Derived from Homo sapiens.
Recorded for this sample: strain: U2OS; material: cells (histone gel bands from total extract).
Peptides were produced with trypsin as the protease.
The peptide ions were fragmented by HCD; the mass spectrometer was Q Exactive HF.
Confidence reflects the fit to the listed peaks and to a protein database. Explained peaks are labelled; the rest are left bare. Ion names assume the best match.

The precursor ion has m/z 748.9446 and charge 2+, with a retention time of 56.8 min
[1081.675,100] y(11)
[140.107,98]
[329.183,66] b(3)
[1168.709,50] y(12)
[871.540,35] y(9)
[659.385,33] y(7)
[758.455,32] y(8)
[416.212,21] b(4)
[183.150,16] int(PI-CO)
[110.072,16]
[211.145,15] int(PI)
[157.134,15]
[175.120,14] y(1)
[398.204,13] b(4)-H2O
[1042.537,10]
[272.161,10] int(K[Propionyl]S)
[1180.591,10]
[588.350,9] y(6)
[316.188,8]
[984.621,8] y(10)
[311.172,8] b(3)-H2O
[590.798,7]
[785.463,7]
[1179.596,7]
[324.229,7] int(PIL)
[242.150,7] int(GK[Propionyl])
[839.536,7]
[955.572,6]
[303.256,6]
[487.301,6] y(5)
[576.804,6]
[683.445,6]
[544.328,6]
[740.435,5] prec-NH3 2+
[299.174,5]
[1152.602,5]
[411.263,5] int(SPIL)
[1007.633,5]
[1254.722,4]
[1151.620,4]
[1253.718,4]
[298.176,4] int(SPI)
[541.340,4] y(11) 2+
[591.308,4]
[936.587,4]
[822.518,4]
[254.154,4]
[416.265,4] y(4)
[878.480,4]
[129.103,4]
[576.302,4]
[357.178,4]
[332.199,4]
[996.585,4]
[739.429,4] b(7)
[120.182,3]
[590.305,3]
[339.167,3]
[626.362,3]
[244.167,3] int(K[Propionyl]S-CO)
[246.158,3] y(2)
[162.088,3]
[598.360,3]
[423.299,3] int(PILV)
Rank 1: SGK[Propionyl]SPILVATAVAAR
Confidence: 90%
PTMs: propionylation on K3
Molecular formula: C66H117N19O20
Monoisotopic mass: 1495.8722 Da
Error: +1.6 ppm
Explained intensity: 62%
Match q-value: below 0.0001
Measured neutral mass: 1495.875 Da
Order not fixed by the main ion series: S1-K3, V12-A13